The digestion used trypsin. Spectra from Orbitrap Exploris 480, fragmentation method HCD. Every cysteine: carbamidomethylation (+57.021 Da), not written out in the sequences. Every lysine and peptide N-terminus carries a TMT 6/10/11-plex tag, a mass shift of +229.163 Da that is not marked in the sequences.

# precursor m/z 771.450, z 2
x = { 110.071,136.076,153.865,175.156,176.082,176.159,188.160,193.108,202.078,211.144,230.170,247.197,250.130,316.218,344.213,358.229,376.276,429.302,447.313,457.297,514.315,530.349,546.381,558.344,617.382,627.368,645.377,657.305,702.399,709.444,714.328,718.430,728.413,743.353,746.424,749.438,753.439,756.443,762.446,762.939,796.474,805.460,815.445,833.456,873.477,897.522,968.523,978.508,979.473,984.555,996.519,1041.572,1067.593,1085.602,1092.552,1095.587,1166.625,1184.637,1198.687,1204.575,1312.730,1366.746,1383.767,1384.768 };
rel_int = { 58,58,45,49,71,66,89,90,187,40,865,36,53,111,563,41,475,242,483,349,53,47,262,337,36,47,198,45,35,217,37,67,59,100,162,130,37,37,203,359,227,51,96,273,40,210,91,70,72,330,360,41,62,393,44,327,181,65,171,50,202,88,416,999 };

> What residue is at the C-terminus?
Lysine [K].

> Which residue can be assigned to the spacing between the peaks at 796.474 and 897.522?
The peaks are 101.048 apart, matching threonine (T) with residue mass 101.048.

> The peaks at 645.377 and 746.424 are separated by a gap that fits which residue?
Difference 101.047, in line with threonine (T) (residue mass 101.048).

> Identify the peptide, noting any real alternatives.
NLTSTSYVAK
P(correct): 99%

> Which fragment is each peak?
376.276	y1
447.313	y2
546.381	y3
709.444	y4
796.474	y5
897.522	y6
984.555	y7
1085.602	y8
1198.687	y9
344.213	b1
457.297	b2
558.344	b3
645.377	b4
746.424	b5
833.456	b6
996.519	b7
1095.587	b8
1166.625	b9
1067.593	y8-H2O
627.368	b4-H2O
728.413	b5-H2O
815.445	b6-H2O
978.508	b7-H2O
316.218	a1
429.302	a2
530.349	a3
617.382	a4
718.430	a5
805.460	a6
968.523	a7
762.446	precursor-H2O(2+)
762.939	precursor-NH3(2+)
136.076	Imm-Y
230.170	intact tag